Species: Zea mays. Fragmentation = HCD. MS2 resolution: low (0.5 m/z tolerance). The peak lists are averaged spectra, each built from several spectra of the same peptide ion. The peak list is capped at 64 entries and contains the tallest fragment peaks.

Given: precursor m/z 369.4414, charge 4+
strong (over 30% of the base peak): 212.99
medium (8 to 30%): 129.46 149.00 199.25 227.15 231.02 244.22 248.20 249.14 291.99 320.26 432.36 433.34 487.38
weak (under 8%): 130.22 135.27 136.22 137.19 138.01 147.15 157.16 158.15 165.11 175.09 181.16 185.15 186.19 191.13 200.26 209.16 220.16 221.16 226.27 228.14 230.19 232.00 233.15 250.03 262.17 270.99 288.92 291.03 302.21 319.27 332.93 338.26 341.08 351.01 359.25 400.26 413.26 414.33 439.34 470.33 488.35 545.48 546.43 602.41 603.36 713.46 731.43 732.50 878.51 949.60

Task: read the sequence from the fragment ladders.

Charge 4+ and m/z 369.4414 put the neutral mass of the precursor at 1473.736 Da.

y ions: C-terminus first, starting mass water plus a proton (19.018):
y1 147.15: +128.13 = K/Q
y2 244.22: +97.07 = P
y3 400.26: +156.04 = R
y4 487.38: +87.12 = S
y5 602.41: +115.03 = D
y6 731.43: +129.02 = E
y7 878.51: +147.08 = F
y8 949.60: +71.09 = A
From: last y ion; to: whole peptide (MH+); difference: 525.14 = a gap that this step does not resolve

Putting the steps together: <525.14>AFEDSRP(K/Q). This is not a full sequence.

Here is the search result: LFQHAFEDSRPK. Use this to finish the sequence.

Gap 525.14 -> LFQH (525.270)
The peptide's calculated mass is 1473.736 Da.

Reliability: almost certain, 99%
Peak labels: 147.15 = y1; 244.22 = y2; 400.26 = y3; 487.38 = y4; 602.41 = y5; 731.43 = y6; 878.51 = y7; 949.60 = y8; 227.15 = y2-NH3; 488.35 = y4 M+1; 603.36 = y5 M+1; 732.50 = y6 M+1